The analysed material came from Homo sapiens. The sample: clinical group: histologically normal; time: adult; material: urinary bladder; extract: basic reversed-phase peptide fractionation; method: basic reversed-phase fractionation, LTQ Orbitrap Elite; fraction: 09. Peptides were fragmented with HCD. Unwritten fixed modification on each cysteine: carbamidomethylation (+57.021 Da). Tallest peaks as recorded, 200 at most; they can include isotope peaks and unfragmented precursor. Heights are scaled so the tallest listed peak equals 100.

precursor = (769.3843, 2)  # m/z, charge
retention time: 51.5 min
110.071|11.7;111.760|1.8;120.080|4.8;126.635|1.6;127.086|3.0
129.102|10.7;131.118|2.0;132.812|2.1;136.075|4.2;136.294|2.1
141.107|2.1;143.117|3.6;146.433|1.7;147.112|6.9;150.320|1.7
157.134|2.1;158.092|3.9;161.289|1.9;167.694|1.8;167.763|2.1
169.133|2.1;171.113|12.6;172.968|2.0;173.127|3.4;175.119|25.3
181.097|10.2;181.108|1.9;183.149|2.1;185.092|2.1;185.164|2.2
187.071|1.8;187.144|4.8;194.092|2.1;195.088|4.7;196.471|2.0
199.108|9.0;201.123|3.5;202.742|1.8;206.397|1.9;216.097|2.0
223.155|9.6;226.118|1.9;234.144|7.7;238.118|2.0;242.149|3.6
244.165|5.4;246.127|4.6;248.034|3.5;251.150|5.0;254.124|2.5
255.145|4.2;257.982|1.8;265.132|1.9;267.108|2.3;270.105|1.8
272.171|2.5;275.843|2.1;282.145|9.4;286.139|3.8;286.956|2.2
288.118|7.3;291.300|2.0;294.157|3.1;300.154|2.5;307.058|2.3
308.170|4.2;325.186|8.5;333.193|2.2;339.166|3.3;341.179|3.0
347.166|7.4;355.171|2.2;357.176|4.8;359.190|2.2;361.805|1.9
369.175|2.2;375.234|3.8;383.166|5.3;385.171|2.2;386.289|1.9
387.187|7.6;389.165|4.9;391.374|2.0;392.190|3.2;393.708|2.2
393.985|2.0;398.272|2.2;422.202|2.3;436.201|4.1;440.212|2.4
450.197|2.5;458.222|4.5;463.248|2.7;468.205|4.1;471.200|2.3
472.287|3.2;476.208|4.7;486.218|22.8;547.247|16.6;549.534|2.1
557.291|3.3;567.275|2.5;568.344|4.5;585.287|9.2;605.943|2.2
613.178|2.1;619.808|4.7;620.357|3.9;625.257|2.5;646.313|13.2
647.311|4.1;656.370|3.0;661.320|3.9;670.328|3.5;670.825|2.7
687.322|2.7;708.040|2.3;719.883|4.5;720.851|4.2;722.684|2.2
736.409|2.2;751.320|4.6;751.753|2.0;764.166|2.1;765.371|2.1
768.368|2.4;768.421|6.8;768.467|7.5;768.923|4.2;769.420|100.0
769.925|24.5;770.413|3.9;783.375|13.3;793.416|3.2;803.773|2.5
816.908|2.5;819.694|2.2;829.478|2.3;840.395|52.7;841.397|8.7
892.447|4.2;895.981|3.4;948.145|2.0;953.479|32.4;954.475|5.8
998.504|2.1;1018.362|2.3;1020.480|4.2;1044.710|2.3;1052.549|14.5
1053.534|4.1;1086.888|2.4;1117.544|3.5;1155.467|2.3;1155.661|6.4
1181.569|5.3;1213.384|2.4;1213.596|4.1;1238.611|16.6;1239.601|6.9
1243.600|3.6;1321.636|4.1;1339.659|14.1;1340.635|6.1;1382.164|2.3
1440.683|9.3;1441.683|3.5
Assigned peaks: 110.071 Imm-H; 158.092 y1-NH3; 171.113 a2; 175.119 y1; 181.097 b2-H2O; 187.071 int(GE); 195.088 int(GH); 199.108 b2; 270.105 int(TGE-H2O); 282.145 b3-H2O; 286.139 int(GEV); 288.118 int(TGE); 294.157 int(GHV); 300.154 b3; 308.170 int(IGH); 339.166 b4-H2O; 347.166 y3; 357.176 b4; 387.187 int(TGEV); 389.165 int(TTGE); 392.190 y7(2+); 458.222 a5; 468.205 b5-H2O; 476.208 y4; 486.218 b5; 547.247 y5; 557.291 a6; 567.275 b6-H2O; 585.287 b6; 619.808 y12(2+); 646.313 y6; 647.311 y6 M+1; 661.320 y13-H2O(2+); 670.328 y13(2+); 670.825 y13(2+) M+1; 720.851 y14(2+); 765.371 y7-H2O; 783.375 y7; 840.395 y8; 841.397 y8 M+1; 892.447 b9; 953.479 y9; 954.475 y9 M+1; 1052.549 y10; 1181.569 y11; 1238.611 y12; 1321.636 y13-H2O; 1339.659 y13; 1440.683 y14; 1441.683 y14 M+1
Best hit: PTTGEVIGHVAEGDR
Match confidence: 99%
Other contenders: none found
Modified residues: none | Formula: C64H104N20O24 | Mass error: +0.5 ppm | Explained intensity: 47% | Cleavages seen: 13 of 14 | From protein: Aldehyde dehydrogenase X, mitochondrial (ALDH1B1, P30837) | Taxon: Homo sapiens | Stretches of unproven order: G13-D14